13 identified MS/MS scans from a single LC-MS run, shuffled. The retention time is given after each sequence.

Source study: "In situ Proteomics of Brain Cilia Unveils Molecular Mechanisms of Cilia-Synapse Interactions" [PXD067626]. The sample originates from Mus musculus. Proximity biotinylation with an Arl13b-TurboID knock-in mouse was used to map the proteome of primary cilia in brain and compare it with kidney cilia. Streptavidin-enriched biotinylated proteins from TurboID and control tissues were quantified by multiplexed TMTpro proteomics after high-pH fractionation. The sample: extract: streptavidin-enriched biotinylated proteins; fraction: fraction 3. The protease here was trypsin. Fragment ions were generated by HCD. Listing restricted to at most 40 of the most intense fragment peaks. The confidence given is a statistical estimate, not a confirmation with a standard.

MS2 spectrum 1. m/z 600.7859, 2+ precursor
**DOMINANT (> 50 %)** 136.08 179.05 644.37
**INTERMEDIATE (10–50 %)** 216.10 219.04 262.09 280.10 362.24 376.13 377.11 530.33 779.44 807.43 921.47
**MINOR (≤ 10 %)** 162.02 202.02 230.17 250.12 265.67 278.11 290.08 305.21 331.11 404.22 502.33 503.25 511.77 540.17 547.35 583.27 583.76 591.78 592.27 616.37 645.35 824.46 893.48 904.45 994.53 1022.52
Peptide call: [TMTpro]-GPANYNTC[Carbamidomethyl] (prob. 99%)
Fragment ions:
644.37 b(4)
136.08 immonium Y
179.05 y(1)
807.43 b(5)
921.47 b(6)
280.10 y(2)
530.33 b(3)
362.24 b(1)
779.44 a(5)
376.13 y(3)-H2O
377.11 y(3)-NH3
262.09 y(2)-H2O
216.10 internal-NT
502.33 a(3)
616.37 a(4)
1022.52 b(7)
591.78 prec-H2O++
278.11 internal-NY
904.45 b(6)-NH3
893.48 a(6)
592.27 prec-NH3++
994.53 a(7)
540.17 y(4)-NH3
250.12 internal-NY-CO
305.21 whole tag
Eluted at 17.3 min

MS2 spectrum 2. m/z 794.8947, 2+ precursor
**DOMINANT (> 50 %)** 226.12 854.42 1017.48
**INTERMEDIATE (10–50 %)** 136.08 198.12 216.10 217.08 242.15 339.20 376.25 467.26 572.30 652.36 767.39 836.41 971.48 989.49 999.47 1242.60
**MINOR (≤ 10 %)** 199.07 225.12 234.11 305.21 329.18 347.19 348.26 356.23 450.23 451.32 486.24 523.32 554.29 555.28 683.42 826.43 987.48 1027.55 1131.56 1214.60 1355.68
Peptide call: [TMTpro]-AFEDSYPQLQS (prob. 99%)
Fragment ions:
1017.48 b(6)
226.12 internal-PQ
854.42 b(5)
999.47 b(6)-H2O
989.49 a(6)
767.39 b(4)
136.08 immonium Y
836.41 b(5)-H2O
339.20 internal-PQL
216.10 y(2)-H2O
1242.60 b(8)
572.30 y(5)
467.26 internal-PQLQ
376.25 b(1)
242.15 internal-QL
652.36 b(3)
217.08 y(2)-NH3
198.12 internal-PQ-CO
523.32 b(2)
234.11 y(2)
347.19 y(3)
1355.68 b(9)
826.43 a(5)
555.28 y(5)-NH3
329.18 y(3)-H2O
1214.60 a(8)
348.26 a(1)
554.29 y(5)-H2O
305.21 whole tag
Eluted at 59.8 min

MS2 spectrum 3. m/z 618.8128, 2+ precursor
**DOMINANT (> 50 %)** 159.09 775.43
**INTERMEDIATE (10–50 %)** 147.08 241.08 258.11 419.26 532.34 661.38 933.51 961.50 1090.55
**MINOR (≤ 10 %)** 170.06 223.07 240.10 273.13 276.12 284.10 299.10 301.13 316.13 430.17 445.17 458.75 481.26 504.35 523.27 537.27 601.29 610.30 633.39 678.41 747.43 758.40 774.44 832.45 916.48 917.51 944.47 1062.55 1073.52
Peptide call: [TMTpro]-NLENWEQ (prob. 99%)
Fragment ions:
775.43 b(4)
159.09 immonium W
147.08 y(1)
661.38 b(3)
961.50 b(5)
1090.55 b(6)
258.11 y(2)-H2O
933.51 a(5)
532.34 b(2)
419.26 b(1)
747.43 a(4)
1062.55 a(6)
1073.52 b(6)-NH3
633.39 a(3)
276.12 y(2)
504.35 a(2)
316.13 internal-WE
273.13 internal-NW-CO
301.13 internal-NW
610.30 prec-NH3++
430.17 internal-ENW
758.40 b(4)-NH3
445.17 y(3)-NH3
Eluted at 46.3 min

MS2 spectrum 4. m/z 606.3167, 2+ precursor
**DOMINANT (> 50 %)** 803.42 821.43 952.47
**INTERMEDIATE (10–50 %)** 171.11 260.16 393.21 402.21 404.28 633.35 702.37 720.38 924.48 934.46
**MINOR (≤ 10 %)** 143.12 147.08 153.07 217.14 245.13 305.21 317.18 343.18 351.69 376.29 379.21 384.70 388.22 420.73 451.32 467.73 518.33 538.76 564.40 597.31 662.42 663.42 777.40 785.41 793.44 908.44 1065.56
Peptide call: [TMTpro]-VNDSTMLGA (prob. 99%)
Fragment ions:
821.43 b(5)
803.42 b(5)-H2O
952.47 b(6)
633.35 b(3)
720.38 b(4)
702.37 b(4)-H2O
934.46 b(6)-H2O
404.28 b(1)
924.48 a(6)
260.16 y(3)
171.11 internal-LG
518.33 b(2)
217.14 internal-ML-CO
147.08 y(2)
793.44 a(5)
245.13 internal-ML
597.31 prec-H2O++
143.12 internal-LG-CO
1065.56 b(7)
305.21 whole tag
376.29 a(1)
Eluted at 46.8 min

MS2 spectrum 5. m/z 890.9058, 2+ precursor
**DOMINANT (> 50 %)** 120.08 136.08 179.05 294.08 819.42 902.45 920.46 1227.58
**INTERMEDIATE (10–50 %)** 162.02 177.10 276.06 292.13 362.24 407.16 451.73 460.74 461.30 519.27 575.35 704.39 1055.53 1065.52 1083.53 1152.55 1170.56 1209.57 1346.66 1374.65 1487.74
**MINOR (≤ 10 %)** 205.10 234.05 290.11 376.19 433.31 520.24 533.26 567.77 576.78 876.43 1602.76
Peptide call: [TMTpro]-GVNEDTYSGFLDC[Carbamidomethyl] (prob. 99%)
Fragment ions:
179.05 y(1)
920.46 b(6)
294.08 y(2)
120.08 immonium F
819.42 b(5)
136.08 immonium Y
1227.58 b(9)
902.45 b(6)-H2O
1083.53 b(7)
1374.65 b(10)
704.39 b(4)
1346.66 a(10)
461.30 b(2)
1170.56 b(8)
575.35 b(3)
407.16 y(3)
1055.53 a(7)
292.13 internal-SGF
1209.57 b(9)-H2O
1487.74 b(11)
177.10 internal-GF-CO
276.06 y(2)-H2O
1065.52 b(7)-H2O
1152.55 b(8)-H2O
362.24 b(1)
205.10 internal-GF
1602.76 b(12)
433.31 a(2)
376.19 internal-FLD
Eluted at 66.4 min

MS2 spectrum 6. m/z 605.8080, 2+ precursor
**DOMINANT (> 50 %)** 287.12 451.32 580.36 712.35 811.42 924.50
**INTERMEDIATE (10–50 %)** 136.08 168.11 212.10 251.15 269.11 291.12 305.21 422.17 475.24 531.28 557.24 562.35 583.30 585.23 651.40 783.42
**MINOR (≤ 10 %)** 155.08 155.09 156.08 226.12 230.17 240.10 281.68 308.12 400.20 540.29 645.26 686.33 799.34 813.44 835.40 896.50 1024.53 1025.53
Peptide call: [TMTpro]-YDEVLHM (prob. 95%)
Fragment ions:
924.50 b(5)
811.42 b(4)
287.12 y(2)
712.35 b(3)
136.08 immonium Y
583.30 b(2)
783.42 a(4)
269.11 y(2)-H2O
251.15 internal-LH
531.28 b(6)++
305.21 whole tag
896.50 a(5)
400.20 y(3)
Eluted at 57.8 min

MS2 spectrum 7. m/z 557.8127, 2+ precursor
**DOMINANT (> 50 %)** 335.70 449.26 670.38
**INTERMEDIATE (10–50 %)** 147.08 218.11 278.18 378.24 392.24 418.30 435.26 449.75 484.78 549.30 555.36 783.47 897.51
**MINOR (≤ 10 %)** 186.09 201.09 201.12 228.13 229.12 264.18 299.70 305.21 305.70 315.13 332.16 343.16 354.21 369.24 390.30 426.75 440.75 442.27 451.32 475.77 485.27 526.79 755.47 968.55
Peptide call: [TMTpro]-LHDINAQ (prob. 99%)
Fragment ions:
449.26 b(5)++
670.38 b(3)
484.78 b(6)++
147.08 y(1)
418.30 b(1)
392.24 b(4)++
218.11 y(2)
555.36 b(2)
783.47 b(4)
549.30 prec-NH3++
897.51 b(5)
390.30 a(1)
201.12 internal-DI-CO
755.47 a(4)
315.13 y(3)-NH3
968.55 b(6)
229.12 internal-DI
305.21 whole tag
201.09 y(2)-NH3
332.16 y(3)
186.09 internal-NA
440.75 b(5)-NH3++
343.16 internal-DIN
228.13 internal-IN
475.77 b(6)-H2O++
Eluted at 24.0 min

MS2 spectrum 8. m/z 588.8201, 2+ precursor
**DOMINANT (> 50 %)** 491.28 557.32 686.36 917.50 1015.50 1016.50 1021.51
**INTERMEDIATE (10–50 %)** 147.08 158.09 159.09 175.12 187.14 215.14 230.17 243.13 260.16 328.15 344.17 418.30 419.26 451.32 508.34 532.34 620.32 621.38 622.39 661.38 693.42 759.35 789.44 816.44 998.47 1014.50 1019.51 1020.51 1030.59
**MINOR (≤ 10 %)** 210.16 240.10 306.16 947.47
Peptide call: [TMTpro]-ADEPVWR (prob. 95%)
Fragment ions:
686.36 y(5)
557.32 y(4)
491.28 b(2)
175.12 y(1)
620.32 b(3)
816.44 b(5)
159.09 immonium W
344.17 y(2)-NH3
158.09 y(1)-NH3
Eluted at 34.0 min

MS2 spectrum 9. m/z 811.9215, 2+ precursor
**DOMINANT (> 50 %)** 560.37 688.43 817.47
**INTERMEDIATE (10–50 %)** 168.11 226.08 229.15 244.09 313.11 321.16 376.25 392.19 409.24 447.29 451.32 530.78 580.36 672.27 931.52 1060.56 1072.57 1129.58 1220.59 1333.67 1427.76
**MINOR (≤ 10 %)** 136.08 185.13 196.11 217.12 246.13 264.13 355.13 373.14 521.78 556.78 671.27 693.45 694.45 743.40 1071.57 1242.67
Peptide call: [TMTpro]-AALQENEC[Carbamidomethyl]LLAS (prob. 99%)
Fragment ions:
688.43 b(4)
817.47 b(5)
560.37 b(3)
1060.56 b(7)
447.29 b(2)
931.52 b(6)
1220.59 b(8)
244.09 internal-EN
376.25 b(1)
226.08 internal-EN-H2O
1333.67 b(9)
373.14 internal-ENE
185.13 internal-AL
355.13 internal-ENE-H2O
Eluted at 60.1 min

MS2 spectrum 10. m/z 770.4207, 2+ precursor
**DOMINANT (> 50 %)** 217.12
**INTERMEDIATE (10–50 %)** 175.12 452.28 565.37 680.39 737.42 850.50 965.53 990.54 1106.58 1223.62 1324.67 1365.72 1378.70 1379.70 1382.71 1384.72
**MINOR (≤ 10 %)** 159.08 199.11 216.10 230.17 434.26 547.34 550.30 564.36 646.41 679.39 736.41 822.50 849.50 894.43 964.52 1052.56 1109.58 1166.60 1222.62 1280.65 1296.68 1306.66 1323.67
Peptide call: [TMTpro]-ELVTGGELFDR (prob. 99%)
Fragment ions:
175.12 y(1)
1365.72 b(10)
990.54 b(7)
1106.58 y(10)
434.26 b(1)
646.41 b(3)
894.43 y(8)
550.30 y(4)
547.34 b(2)
Eluted at 68.1 min

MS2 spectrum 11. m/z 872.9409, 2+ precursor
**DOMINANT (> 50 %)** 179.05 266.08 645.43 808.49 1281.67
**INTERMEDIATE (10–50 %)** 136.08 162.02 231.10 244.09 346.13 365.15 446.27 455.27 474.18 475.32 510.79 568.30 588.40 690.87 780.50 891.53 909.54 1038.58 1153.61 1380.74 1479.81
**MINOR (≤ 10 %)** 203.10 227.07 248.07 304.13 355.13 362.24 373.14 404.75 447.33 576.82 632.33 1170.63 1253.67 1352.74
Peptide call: [TMTpro]-GILGYTEDQVVSC[Carbamidomethyl] (prob. 99%)
Fragment ions:
808.49 b(5)
266.08 y(2)
179.05 y(1)
1281.67 b(9)
645.43 b(4)
588.40 b(3)
1153.61 b(8)
909.54 b(6)
1380.74 b(10)
475.32 b(2)
1038.58 b(7)
136.08 immonium Y
1479.81 b(11)
346.13 internal-TED
780.50 a(5)
231.10 internal-TE
244.09 internal-DQ
474.18 internal-TEDQ
891.53 b(6)-H2O
365.15 y(3)
362.24 b(1)
1253.67 a(9)
1352.74 a(10)
248.07 y(2)-H2O
355.13 internal-EDQ-H2O
373.14 internal-EDQ
447.33 a(2)
203.10 internal-TE-CO
Eluted at 70.4 min

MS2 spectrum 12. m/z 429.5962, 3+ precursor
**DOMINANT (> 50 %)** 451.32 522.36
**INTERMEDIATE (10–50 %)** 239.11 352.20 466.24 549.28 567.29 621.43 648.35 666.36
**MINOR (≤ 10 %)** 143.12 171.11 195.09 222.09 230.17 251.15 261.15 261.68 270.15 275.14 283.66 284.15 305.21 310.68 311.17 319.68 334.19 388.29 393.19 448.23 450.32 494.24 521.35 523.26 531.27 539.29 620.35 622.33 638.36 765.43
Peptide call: THINTVVAK[TMTpro] (prob. 99%)
Fragment ions:
522.36 y(2)
451.32 y(1)
621.43 y(3)
567.29 b(5)
549.28 b(5)-H2O
239.11 b(2)
352.20 b(3)
648.35 b(6)-H2O
666.36 b(6)
466.24 b(4)
143.12 internal-VA-CO
305.21 whole tag
638.36 a(6)
251.15 internal-HI
539.29 a(5)
171.11 internal-VA
765.43 b(7)
261.68 y(2)++
284.15 b(5)++
448.23 b(4)-H2O
275.14 b(5)-H2O++
334.19 b(3)-H2O
Eluted at 23.6 min

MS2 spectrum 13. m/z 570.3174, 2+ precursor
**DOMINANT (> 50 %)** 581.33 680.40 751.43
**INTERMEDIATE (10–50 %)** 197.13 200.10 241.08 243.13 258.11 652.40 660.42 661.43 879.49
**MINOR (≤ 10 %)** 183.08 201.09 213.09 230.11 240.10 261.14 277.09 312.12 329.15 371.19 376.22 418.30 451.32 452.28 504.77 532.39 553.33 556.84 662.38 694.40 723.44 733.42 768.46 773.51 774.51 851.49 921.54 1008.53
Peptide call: [TMTpro]-FEVAQEL (prob. 99%)
Fragment ions:
680.40 b(3)
751.43 b(4)
581.33 b(2)
243.13 y(2)-H2O
879.49 b(5)
200.10 internal-AQ
258.11 internal-QE
652.40 a(3)
452.28 b(1)
371.19 y(3)-H2O
1008.53 b(6)
240.10 internal-QE-H2O
851.49 a(5)
553.33 a(2)
662.38 b(3)-H2O
733.42 b(4)-H2O
723.44 a(4)
230.11 internal-QE-CO
261.14 y(2)
329.15 internal-AQE
Eluted at 70.3 min